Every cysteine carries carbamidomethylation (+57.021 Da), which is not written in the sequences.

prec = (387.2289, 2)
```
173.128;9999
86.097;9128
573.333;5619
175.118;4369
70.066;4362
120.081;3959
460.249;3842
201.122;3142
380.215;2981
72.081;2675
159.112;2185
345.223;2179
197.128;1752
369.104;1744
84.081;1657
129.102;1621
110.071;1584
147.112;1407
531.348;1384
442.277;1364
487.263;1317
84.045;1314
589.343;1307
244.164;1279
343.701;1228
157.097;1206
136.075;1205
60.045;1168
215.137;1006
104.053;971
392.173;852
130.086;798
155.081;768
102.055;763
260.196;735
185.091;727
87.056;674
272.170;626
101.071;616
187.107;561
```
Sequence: SLIDVAR
Estimated confidence: 0.90
Calculated mass: 772.4443 Da
Intensity explained: 49%
Bonds covered: 4 of 6
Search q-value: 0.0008
Neutral mass: 772.443 Da
Order not shown by the fragments: S1-L2, V5-A6
Fragment annotation: 60.045 a1 | 72.081 imm. V | 86.097 imm. L/I | 173.128 a2 | 175.118 y1 | 201.122 b2 | 345.223 y3 | 460.249 y4 | 573.333 y5

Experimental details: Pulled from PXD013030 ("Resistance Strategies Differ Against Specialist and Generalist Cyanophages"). Conditions of this sample: organism: Synechococcus; treatment: cyanophage infection. Proteolytic enzyme: trypsin. Spectra from Q Exactive, fragmentation method HCD.